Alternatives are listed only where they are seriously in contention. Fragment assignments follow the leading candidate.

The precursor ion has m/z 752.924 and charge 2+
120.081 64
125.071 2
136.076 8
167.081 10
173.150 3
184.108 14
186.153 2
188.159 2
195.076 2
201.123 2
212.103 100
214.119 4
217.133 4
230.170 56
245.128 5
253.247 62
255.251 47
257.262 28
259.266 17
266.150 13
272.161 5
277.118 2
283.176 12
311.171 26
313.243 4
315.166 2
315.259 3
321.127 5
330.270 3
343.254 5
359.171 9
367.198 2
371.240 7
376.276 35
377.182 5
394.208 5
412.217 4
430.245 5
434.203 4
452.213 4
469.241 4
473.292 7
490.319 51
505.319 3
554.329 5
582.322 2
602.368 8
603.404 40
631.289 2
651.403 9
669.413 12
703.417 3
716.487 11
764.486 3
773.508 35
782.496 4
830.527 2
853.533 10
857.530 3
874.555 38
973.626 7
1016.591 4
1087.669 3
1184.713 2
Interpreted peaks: 376.28 y1, 490.32 y2, 603.40 y3, 716.49 y4, 773.51 y5, 874.56 y6, 973.63 y7, 1087.67 y8, 1184.71 y9, 321.13 b2, 631.29 b5, 473.29 y2-NH3, 857.53 y6-NH3, 272.16 int TGL, 311.17 int PNV, 315.17 int NVT, 359.17 int FPN, 412.22 int PNVT, 469.24 int PNVTG, 582.32 int PNVTGL, 120.08 Imm-F, 230.17 intact tag
Assignment: [Acetyl]-MFPNVTGLLNK[TMT6plex] (prob. 99%)
Elemental formula: C66[13C]4H114N15[15N]O18S | Explained intensity: 48% | Precursor neutral mass: 1503.833 Da | Residues whose order the peaks leave open: M1-F2

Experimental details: The sample derives from Lathyrus oleraceus subsp. oleraceus. Recorded for this sample: material: seed protein isolate. The protease used was trypsin. These spectra were measured on Q Exactive.